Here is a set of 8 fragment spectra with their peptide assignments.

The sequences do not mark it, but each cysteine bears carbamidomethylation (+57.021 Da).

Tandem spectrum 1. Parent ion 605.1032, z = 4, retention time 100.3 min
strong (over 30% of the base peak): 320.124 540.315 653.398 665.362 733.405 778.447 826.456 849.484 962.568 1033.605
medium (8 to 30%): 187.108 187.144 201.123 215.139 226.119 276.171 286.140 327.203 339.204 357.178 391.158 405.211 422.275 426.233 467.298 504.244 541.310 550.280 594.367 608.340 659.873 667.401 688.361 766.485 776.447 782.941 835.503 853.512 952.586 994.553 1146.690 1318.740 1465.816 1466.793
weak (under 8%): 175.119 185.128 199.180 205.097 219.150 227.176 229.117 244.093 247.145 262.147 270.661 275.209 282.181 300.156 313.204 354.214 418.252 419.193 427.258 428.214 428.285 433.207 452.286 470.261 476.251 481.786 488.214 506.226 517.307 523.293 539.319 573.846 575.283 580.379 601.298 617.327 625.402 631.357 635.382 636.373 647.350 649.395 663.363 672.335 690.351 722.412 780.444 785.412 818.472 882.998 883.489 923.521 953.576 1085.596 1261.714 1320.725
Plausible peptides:
1) SVKPQILSVFGDIALAIGGEFKK - almost certain
Precursor error: +4.4 ppm; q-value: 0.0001; Source protein: Importin subunit beta-1 (KPNB1, Q14974); Position in protein: 708-730; Precursor neutral mass: 2416.384 Da; Stretches of unproven order: S1-V2, K3-Q5, G19-E20
Marked peaks:
  653.398 b6+
  849.484 y8+
  1033.605 y10+
  665.362 y6+
  962.568 y9+
  778.447 y7+
  540.315 b5+
  733.405 y14++
  826.456 y16++
  320.124 internal FGD
  659.873 y13++
  339.204 internal PQI
  1318.740 y13+
  835.503 b8-H2O+
  226.119 internal PQ
  467.298 internal KPQI
  187.108 b2+
  766.485 b7+
  1465.816 y14+
  853.512 b8+
  1146.690 y11+
  422.275 y3+
  357.178 internal GDIA
  608.340 y5+
  201.123 internal LS
  405.211 internal EFK
  782.941 y15++
  952.586 b9+
  391.158 internal GGEF
  327.203 b6++
  286.140 internal GDI
  276.171 internal FK
  776.447 b15-NH3++
  452.286 internal PQIL
  275.209 y2+
  1261.714 y12+
  219.150 internal VF-CO
  625.402 a6+
  631.357 y12++
  433.207 internal FGDI
  635.382 b6-H2O+
  517.307 y10++
  185.128 internal IA
  354.214 internal KPQ
  573.846 y11++
  418.252 b8-H2O++
  244.093 internal GGE
  882.998 y17++
  262.147 b5-NH3++
  270.661 b5++
  539.319 internal PQILS
  523.293 b5-NH3+
  427.258 b8++
  199.180 internal IL-CO
  481.786 y9++
  247.145 internal VF
  647.350 y6-H2O+
  419.193 internal VFGD
  205.097 internal FG
  636.373 b6-NH3+
  227.176 internal IL
  229.117 internal DI
  300.156 internal DIA

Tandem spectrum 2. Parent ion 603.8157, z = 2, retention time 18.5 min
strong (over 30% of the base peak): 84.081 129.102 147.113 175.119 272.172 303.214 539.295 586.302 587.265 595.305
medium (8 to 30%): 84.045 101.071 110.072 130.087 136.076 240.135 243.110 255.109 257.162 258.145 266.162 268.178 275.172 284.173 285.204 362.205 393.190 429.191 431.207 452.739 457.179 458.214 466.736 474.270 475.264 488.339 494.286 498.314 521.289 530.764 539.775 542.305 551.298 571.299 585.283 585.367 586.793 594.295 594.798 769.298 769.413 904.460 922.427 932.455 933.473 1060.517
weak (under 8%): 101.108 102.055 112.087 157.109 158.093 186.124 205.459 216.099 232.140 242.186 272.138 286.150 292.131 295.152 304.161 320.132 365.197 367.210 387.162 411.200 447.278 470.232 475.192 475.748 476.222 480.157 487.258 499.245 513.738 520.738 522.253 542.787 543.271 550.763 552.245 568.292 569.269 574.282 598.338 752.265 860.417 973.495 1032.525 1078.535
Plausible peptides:
1) KRPSEGNYQK - almost certain
Precursor error: +1.3 ppm; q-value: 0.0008; Source protein: F-box/WD repeat-containing protein 11 (FBXW11, Q9UKB1); Position in protein: 62-71; Precursor neutral mass: 1205.617 Da; Stretches of unproven order: P3-E5, G6-Y8
Marked peaks:
  129.102 y1-H2O+
  84.081 imm(K-NH3)
  595.305 p-NH3++
  147.113 y1+
  922.427 y8+
  258.145 y2-NH3+
  932.455 b8+
  1060.517 b9+
  530.764 b9++
  130.087 y1-NH3+
  101.071 imm(Q)
  268.178 b2-NH3+
  285.204 b2+
  136.076 imm(Y)
  275.172 y2+
  84.045 imm(E-H2O)
  466.736 b8++
  539.775 y9++
  257.162 y2-H2O+
  458.214 b8-NH3++
  522.253 b9-NH3++
  1078.535 y9+
  102.055 imm(E)
  112.087 imm(R-NH3)
  1032.525 a9+
  101.108 a1+
  598.338 b5+

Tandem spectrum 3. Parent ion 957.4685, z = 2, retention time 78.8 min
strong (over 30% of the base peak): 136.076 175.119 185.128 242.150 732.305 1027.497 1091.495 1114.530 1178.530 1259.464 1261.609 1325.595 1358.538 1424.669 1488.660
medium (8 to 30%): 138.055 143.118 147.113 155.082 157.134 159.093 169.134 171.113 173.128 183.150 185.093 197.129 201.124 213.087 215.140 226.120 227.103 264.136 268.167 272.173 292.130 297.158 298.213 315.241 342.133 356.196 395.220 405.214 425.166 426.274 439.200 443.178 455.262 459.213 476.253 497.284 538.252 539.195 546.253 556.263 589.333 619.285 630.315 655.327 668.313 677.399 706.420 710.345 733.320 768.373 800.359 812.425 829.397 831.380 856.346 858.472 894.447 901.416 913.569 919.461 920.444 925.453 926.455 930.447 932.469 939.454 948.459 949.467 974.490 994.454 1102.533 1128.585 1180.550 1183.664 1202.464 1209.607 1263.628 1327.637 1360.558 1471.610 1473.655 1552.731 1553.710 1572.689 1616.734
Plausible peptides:
1) ALIQYFSPYVSADM[Oxidation]HR - almost certain
Precursor error: +4.3 ppm; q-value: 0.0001; Source protein: COP9 signalosome complex subunit 1 (GPS1, Q13098); Position in protein: 373-388; Precursor neutral mass: 1912.922 Da; Stretches of unproven order: A1-L2, S11-D13, M14-H15
Marked peaks:
  1091.495 y9+
  1027.497 y9-CH4SO+
  1178.530 y10+
  1325.595 y11+
  1114.530 y10-CH4SO+
  175.119 y1+
  136.076 imm(Y)
  185.128 b2+
  732.305 y6+
  1424.669 y12-CH4SO+
  1488.660 y12+
  459.213 y3+
  298.213 b3+
  157.134 a2+
  589.333 b5+
  426.274 b4+
  668.313 y6-CH4SO+
  948.459 p-H2O++
  831.380 y7+
  1616.734 y13+
  994.454 y8+
  930.447 y8-CH4SO+
  800.359 y13-NH3++
  405.214 internal IQY
  546.253 y9++
  439.200 internal QYF

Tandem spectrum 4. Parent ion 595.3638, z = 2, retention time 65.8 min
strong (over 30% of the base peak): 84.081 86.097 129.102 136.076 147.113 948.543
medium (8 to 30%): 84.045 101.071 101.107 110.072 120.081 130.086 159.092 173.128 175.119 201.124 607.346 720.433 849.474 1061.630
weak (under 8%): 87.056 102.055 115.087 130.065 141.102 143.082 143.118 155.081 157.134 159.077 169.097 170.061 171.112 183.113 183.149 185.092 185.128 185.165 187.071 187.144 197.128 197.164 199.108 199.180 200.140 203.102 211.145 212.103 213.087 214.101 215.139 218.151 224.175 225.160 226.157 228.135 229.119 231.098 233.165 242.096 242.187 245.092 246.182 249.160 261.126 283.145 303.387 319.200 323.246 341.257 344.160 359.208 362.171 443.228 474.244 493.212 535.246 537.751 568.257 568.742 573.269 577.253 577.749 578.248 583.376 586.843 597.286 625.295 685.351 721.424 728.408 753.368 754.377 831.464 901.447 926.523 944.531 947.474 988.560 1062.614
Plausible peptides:
1) KLVELPYTVK - almost certain
Precursor error: +1.0 ppm; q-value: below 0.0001; Source protein: tRNA N6-adenosine threonylcarbamoyltransferase (OSGEP, Q9NPF4); Position in protein: 189-198; Precursor neutral mass: 1188.713 Da; Stretches of unproven order: P6-T8
Marked peaks:
  129.102 y1-H2O+
  86.097 imm(L/I)
  84.081 imm(K-NH3)
  136.076 imm(Y)
  948.543 y8+
  147.113 y1+
  607.346 y5+
  130.086 y1-NH3+
  1061.630 y9+
  849.474 y7+
  84.045 imm(E-H2O)
  720.433 y6+
  101.107 a1+
  102.055 imm(E)
  242.187 b2+
  246.182 y2+
  586.843 p-NH3++
  583.376 b5+
  341.257 b3+
  225.160 b2-NH3+
  362.171 internal PYT
  323.246 b3-H2O+
  831.464 y7-H2O+
  926.523 b8-H2O+
  224.175 b2-H2O+
  344.160 internal PYT-H2O

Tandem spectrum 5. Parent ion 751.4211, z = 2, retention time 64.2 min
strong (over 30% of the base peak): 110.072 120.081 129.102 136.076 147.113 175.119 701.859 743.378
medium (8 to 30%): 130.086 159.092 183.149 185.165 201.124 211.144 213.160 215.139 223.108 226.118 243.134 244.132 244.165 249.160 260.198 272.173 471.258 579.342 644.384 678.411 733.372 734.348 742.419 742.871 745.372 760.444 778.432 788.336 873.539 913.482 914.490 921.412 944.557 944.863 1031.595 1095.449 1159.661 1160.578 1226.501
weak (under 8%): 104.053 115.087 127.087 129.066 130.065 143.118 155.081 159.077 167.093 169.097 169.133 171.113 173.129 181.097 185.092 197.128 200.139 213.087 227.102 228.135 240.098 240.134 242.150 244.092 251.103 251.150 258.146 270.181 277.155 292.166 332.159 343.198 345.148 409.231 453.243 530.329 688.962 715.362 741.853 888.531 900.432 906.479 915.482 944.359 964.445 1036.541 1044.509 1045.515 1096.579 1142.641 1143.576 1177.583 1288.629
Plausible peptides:
1) VDKQSALMVNGVLK - almost certain
Precursor error: -3.8 ppm; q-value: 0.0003; Source protein: SWI/SNF-related matrix-associated actin-dependent regulator of chromatin subfamily A member 4 (SMARCA4, P51532); Position in protein: 742-755; Precursor neutral mass: 1500.828 Da; Stretches of unproven order: V1-D2, M8-V9, N10-G11
Marked peaks:
  129.102 y1-H2O+
  147.113 y1+
  1031.595 y10+
  130.086 y1-NH3+
  1159.661 y11+
  260.198 y2+
  471.258 b4+
  760.444 y7+
  644.384 y12++
  742.419 b7+
  873.539 y8+
  944.557 y9+
  1142.641 y11-NH3+
  530.329 y5+
  1143.576 b11+
  104.053 imm(M)
  343.198 b3+
  453.243 b4-H2O+

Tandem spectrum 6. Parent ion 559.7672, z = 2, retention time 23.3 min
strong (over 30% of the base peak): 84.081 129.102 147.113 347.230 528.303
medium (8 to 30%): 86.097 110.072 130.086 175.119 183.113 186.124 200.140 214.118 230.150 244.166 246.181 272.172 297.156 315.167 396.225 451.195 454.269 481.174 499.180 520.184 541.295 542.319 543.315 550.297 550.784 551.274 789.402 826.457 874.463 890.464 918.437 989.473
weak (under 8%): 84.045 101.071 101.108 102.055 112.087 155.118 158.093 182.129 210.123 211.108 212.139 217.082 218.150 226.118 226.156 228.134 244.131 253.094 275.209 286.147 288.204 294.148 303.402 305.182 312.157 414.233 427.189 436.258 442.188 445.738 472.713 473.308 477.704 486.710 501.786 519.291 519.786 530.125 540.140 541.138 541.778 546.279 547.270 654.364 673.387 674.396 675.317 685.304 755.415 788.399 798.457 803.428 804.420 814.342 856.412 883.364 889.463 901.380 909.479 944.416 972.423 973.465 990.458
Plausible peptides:
1) HDRFEESAK - highly likely
Precursor error: +4.1 ppm; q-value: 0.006; Source protein: Calcineurin-binding protein cabin-1 (CABIN1, Q9Y6J0); Position in protein: 49-57; Precursor neutral mass: 1117.520 Da; Stretches of unproven order: H1-D2, R3-E5
Marked peaks:
  129.102 y1-H2O+
  84.081 imm(K-NH3)
  147.113 y1+
  200.140 y2-H2O+
  110.072 imm(H)
  130.086 y1-NH3+
  451.195 b7++
  972.423 b8+
  218.150 y2+
  944.416 a8+
  84.045 imm(E-H2O)
  101.108 imm(K)
  442.188 b7-H2O++
  477.704 b8-H2O++
  102.055 imm(E)
  486.710 b8++
  814.342 b6+
  112.087 imm(R-NH3)
  901.380 b7+
  253.094 b2+
  305.182 y3+
  685.304 b5+
  883.364 b7-H2O+

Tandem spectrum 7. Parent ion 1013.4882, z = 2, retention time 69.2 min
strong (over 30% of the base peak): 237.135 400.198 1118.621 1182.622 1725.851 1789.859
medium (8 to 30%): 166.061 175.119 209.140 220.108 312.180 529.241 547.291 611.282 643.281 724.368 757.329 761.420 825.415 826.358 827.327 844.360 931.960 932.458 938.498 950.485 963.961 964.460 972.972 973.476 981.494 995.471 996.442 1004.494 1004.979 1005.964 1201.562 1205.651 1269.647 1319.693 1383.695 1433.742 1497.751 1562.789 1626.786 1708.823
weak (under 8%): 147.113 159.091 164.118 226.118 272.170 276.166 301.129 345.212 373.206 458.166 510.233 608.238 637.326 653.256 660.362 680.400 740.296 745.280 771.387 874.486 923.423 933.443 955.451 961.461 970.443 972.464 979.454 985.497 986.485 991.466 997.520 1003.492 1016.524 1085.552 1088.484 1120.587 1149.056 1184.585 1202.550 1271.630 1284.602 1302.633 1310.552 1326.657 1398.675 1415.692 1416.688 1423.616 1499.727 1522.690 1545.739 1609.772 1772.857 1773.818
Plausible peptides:
1) VHYENNSPFLTITSM[Oxidation]TR - almost certain
Precursor error: -0.4 ppm; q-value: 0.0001; Source protein: Dolichyl-diphosphooligosaccharide--protein glycosyltransferase subunit 1 (RPN1, P04843); Position in protein: 216-232; Precursor neutral mass: 2024.962 Da; Stretches of unproven order: S14-M15
Marked peaks:
  237.135 b2+
  1182.622 y10+
  400.198 b3+
  1118.621 y10-CH4SO+
  1725.851 y15-CH4SO+
  1789.859 y15+
  981.494 p-CH4SO++
  844.360 b7+
  1562.789 y14-CH4SO+
  1004.979 p-NH3++
  964.460 y16++ iso1
  825.415 y7+
  1269.647 y11+
  1433.742 y13-CH4SO+
  1205.651 y11-CH4SO+
  529.241 b4+
  175.119 y1+
  1626.786 y14+
  611.282 y5+
  757.329 b6+
  963.961 y16++
  1497.751 y13+
  1004.494 p-H2O++
  932.458 y16-CH4SO++ iso1
  209.140 a2+
  1319.693 y12-CH4SO+
  1201.562 b10+
  724.368 y6+
  1383.695 y12+
  643.281 b5+
  827.327 b7-NH3+
  761.420 y7-CH4SO+
  938.498 y8+
  826.358 b7-H2O+
  931.960 y16-CH4SO++
  510.233 y4+
  301.129 internal HY
  955.451 y16-NH3++
  1499.727 b13-NH3+
  1085.552 y9+
  1088.484 b9+
  1416.688 b12+ iso1
  740.296 b6-NH3+
  1415.692 b12+
  1284.602 b11-H2O+
  1398.675 b12-NH3+
  276.166 y2+
  1609.772 y14-NH3+

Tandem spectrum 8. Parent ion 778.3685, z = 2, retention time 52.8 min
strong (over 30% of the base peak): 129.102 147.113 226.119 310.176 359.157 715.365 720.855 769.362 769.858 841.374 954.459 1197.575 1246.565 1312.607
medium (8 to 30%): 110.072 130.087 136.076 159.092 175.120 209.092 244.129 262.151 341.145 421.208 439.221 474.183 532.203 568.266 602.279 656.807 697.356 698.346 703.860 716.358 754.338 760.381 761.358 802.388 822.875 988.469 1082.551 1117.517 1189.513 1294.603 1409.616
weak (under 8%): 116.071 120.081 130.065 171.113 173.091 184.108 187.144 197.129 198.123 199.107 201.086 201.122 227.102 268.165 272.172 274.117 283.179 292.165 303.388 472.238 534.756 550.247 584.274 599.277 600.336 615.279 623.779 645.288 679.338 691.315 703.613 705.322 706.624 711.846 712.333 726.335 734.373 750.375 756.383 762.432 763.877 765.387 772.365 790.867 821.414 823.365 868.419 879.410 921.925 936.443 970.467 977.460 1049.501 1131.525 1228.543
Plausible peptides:
1) DKDDKISWEEYK - almost certain
Precursor error: +1.4 ppm; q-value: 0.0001; Source protein: Reticulocalbin-1 (RCN1, Q15293); Position in protein: 130-141; Precursor neutral mass: 1554.722 Da; Stretches of unproven order: none
Marked peaks:
  129.102 y1-H2O+
  841.374 y6+
  310.176 y2+
  954.459 y7+
  720.855 y11++
  769.858 p-NH3++
  1312.607 y10+
  1197.575 y9+
  147.113 y1+
  769.362 p-H2O++
  1246.565 b10+
  226.119 b2-H2O+
  715.365 b6+
  359.157 b3+
  1082.551 y8+
  474.183 b4+
  602.279 b5+
  136.076 imm(Y)
  130.087 y1-NH3+
  697.356 b6-H2O+
  754.338 y5+
  656.807 y10++
  244.129 b2+
  568.266 y4+
  421.208 y3-H2O+
  1117.517 b9+
  1409.616 b11+
  439.221 y3+
  159.092 imm(W)
  341.145 b3-H2O+
  988.469 b8+
  802.388 b7+
  698.346 b6-NH3+
  1294.603 y10-H2O+
  532.203 internal SWEE
  1228.543 b10-H2O+
  712.333 y11-NH3++
  227.102 b2-NH3+
  936.443 y7-H2O+
  292.165 y2-H2O+
  623.779 b10++
  823.365 y6-H2O+
  274.117 internal SW
  705.322 b11++
  472.238 internal DDKI
  550.247 y4-H2O+
  711.846 y11-H2O++
  201.122 internal IS
  615.279 b10-NH3++
  584.274 b5-H2O+
  970.467 b8-H2O+

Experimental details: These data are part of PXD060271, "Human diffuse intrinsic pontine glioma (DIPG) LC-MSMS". Sampled organism(s): Homo sapiens. Experimental condition: material: cells; extract: anti-Flag immunoprecipitation. The protease here was trypsin. Mass spectrometer: Q Exactive HF. Fragmentation method: HCD.